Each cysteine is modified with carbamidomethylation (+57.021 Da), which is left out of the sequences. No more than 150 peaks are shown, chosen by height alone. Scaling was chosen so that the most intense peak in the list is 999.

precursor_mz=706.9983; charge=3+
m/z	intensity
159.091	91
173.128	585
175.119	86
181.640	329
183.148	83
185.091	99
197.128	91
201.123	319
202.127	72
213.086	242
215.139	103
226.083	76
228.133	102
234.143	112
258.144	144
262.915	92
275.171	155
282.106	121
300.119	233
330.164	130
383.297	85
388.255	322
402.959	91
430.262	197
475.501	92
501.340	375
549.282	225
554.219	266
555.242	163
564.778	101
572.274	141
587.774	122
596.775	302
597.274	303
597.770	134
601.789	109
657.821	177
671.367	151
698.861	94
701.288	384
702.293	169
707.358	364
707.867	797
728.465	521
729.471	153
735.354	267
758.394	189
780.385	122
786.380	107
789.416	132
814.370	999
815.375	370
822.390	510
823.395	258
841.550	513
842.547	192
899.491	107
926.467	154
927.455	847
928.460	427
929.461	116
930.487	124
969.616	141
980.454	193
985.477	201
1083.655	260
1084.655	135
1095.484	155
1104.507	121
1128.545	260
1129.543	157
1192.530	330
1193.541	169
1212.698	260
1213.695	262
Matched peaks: 175.119 [y1+ +R], 549.282 [y4+ +QM(ox)V], 735.354 [y5+ +W], 822.390 [y6+ +S], 980.454 [y8+ +SA], 1095.484 [y9+ +D], 1192.530 [y10+ +P], 596.775 [y10++], 554.219 [b5+], 701.288 [b6+ +F], 814.370 [b7+ +L], 927.455 [b8+ +I], 758.394 [y6-CH4SO+], 1128.545 [y10-CH4SO+], 564.778 [y10-CH4SO++], 587.774 [y10-H2O++], 786.380 [a7+], 282.106 [internal PDS-H2O], 300.119 [internal PDS], 159.091 [W immonium], 597.274 [y10++ M+1], 702.293 [b6+ M+1], 815.375 [b7+ M+1], 823.395 [y6+ M+1], 928.460 [b8+ M+1], 929.461 [b8+ M+2], 1129.543 [y10-CH4SO+ M+1], 1193.541 [y10+ M+1]
Ranking: {"SAEHEFLIPDSASWQM(ox)VR": 0.99}
PTMs: oxidation on M16
Calculated mass: 2117.9840 Da
Specificity: one end was not made by the enzyme
Residues whose order the peaks leave open: S1-E5, S11-A12, Q15-V17

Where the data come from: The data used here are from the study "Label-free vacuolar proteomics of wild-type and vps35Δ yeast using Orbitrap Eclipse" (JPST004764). Sample organism: Saccharomyces cerevisiae. The study asks which proteins, especially retromer cargoes, accumulate in the vacuole when the retromer subunit Vps35 is missing. Vacuoles were isolated from wild-type and vps35 deletion budding yeast grown to stationary phase and compared by label-free proteomics. Experimental condition: strain: BY4741; material: isolated vacuoles; genotype: wild type; time: stationary phase. The sample was digested using trypsin. Tandem mass spectra were obtained on Orbitrap Eclipse by means of HCD fragmentation.